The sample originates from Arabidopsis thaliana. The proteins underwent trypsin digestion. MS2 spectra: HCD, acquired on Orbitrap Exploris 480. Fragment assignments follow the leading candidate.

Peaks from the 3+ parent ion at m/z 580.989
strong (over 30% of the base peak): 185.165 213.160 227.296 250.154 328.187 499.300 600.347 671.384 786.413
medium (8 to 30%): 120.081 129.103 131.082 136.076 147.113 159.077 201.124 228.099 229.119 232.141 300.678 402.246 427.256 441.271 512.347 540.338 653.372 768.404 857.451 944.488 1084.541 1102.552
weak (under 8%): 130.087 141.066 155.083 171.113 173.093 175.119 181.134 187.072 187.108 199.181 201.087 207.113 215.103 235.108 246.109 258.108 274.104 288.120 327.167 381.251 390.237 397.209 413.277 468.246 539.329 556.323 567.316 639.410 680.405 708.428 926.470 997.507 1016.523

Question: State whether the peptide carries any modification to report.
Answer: Yes, as follows: deamidation on N11.

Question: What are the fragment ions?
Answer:
y1 +R: 175.119
y2 +G: 232.141
y4 +GL: 402.246
y5 +P: 499.300
y5++: 250.154
y6 +T: 600.347
y6++: 300.678
y7 +A: 671.384
y8 +N[Deamidated]: 786.413
y9 +A: 857.451
y10 +S: 944.488
y12 +SA: 1102.552
b2 +VL: 213.160
b4 +VD: 427.256
b5 +I: 540.338
b6 +V: 639.410
y7-H2O: 653.372
y8-H2O: 768.404
y10-H2O: 926.470
y11-H2O: 997.507
y12-H2O: 1084.541
b7-H2O: 708.428
a2: 185.165
a5: 512.347
int. SA-CO: 131.082
int. SA-H2O: 141.066
int. PG: 155.083
int. SA: 159.077
int. GL: 171.113
int. AT: 173.093
int. AN[Deamidated]: 187.072
int. VS: 187.108
int. DI-CO: 201.124
int. VD: 215.103
int. SAS-H2O: 228.099
int. DI: 229.119
int. SAS: 246.109
int. AN[Deamidated]A: 258.108
int. SAN[Deamidated]: 274.104
int. N[Deamidated]AT: 288.120
int. ATPG: 327.167
int. LVD: 328.187
int. LVDI: 441.271

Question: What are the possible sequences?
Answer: VLVDIVSASAN[Deamidated]ATPGLGR
Confidence in the match: near certain, 99%
Not ruled out: none

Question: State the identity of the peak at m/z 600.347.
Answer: m/z 600.347 represents y6, namely the last 6 residues (TPGLGR), charge 1+.

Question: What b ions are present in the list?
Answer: b2, b4, b5 and b6.

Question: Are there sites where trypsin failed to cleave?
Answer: Missed sites: 0.

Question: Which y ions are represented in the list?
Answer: y1, y2, y4, y5, y6, y7, y8, y9, y10 and y12.